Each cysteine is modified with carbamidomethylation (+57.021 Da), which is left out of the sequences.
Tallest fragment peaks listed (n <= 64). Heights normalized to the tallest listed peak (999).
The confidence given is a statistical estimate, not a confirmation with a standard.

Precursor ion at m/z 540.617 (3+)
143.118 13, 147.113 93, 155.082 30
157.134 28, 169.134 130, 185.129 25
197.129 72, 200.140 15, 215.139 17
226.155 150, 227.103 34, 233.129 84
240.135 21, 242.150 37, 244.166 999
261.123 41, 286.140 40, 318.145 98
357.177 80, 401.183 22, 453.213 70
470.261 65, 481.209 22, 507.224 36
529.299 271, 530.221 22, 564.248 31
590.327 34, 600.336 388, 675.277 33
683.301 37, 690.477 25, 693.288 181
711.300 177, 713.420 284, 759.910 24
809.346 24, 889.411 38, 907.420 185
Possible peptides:
- GPYYTEPVIAGLDPK - 99%
Modified residues: none
Calculated monoisotopic mass: 1618.8243 Da
Matched intensity: 91%
Cleavages seen: 9 of 14
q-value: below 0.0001
Taxon: Mus musculus
Order not fixed by the main ion series: G1-P2, T5-E6, P7-V8, G11-D13
Fragment assignments:
143.118 13 "unassigned", 147.113 93 "y1", 155.082 30 "b2"
157.134 28 "int IA-28", 169.134 130 "int PV-28", 185.129 25 "int IA"
197.129 72 "int PV", 200.140 15 "unassigned", 215.139 17 "unassigned"
226.155 150 "y2-18", 227.103 34 "int EP", 233.129 84 "int PY-28"
240.135 21 "unassigned", 242.150 37 "int IAG", 244.166 999 "y2"
261.123 41 "int PY", 286.140 40 "int GLD", 318.145 98 "b3"
357.177 80 "int AGLD", 401.183 22 "unassigned", 453.213 70 "a4"
470.261 65 "unassigned", 481.209 22 "b4", 507.224 36 "unassigned"
529.299 271 "y5", 530.221 22 "unassigned", 564.248 31 "b5-18"
590.327 34 "unassigned", 600.336 388 "y6", 675.277 33 "unassigned"
683.301 37 "a6", 690.477 25 "unassigned", 693.288 181 "b6-18"
711.300 177 "b6", 713.420 284 "y7", 759.910 24 "unassigned"
809.346 24 "unassigned", 889.411 38 "b8-18", 907.420 185 "b8"

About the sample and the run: The spectra come from peptides that were not subjected to protease digestion. For these measurements the instrument was Q Exactive.